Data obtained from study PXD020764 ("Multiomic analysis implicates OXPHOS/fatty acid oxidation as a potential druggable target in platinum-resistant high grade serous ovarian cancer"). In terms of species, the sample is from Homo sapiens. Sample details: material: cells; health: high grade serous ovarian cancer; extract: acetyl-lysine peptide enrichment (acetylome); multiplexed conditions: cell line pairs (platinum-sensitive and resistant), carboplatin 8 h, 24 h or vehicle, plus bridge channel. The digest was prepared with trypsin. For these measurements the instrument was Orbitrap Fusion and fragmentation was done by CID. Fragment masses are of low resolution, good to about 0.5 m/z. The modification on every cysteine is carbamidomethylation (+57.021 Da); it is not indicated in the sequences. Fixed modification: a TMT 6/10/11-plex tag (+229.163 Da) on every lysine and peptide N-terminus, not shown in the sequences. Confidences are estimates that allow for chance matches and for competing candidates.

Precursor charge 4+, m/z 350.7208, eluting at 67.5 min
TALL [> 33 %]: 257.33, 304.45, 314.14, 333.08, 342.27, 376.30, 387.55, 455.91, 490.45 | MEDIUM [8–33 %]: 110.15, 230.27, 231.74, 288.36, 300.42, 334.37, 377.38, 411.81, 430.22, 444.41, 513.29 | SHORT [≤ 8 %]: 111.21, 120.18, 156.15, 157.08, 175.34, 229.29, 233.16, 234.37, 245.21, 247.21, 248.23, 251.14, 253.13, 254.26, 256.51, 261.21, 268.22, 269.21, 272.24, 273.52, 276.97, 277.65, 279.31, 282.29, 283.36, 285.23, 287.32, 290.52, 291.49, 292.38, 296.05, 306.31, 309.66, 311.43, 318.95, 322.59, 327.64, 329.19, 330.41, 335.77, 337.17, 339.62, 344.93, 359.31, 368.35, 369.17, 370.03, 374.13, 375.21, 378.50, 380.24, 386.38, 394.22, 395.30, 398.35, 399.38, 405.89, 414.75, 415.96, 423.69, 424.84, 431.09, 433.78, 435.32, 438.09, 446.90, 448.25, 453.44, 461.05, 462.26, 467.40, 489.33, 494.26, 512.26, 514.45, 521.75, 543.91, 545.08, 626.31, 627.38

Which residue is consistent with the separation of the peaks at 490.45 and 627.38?
Here the gap is 136.93, a match for histidine (H) with its residue mass of 137.06.

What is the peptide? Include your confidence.
FIHFLHK, probability 98%

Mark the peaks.
376.30: y1 +K, 257.33: y2++ +H, 387.55: y4++ +FL, 455.91: y5++ +H, 304.45: y5+++, 490.45: b2 +FI, 627.38: b3 +H, 444.41: b5++ +FL, 314.14: b3++ or y3++, 342.27: y6+++ or b6+++, 513.29: y2 or b6++, 110.15: immonium H, 120.18: immonium F

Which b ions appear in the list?
b2, b3 and b5.

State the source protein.
F-box only protein 50 (NCCRP1, Q6ZVX7), residues 243 to 249.

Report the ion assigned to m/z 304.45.
m/z 304.45: y5+++, the last 5 residues (HFLHK), charge 3+.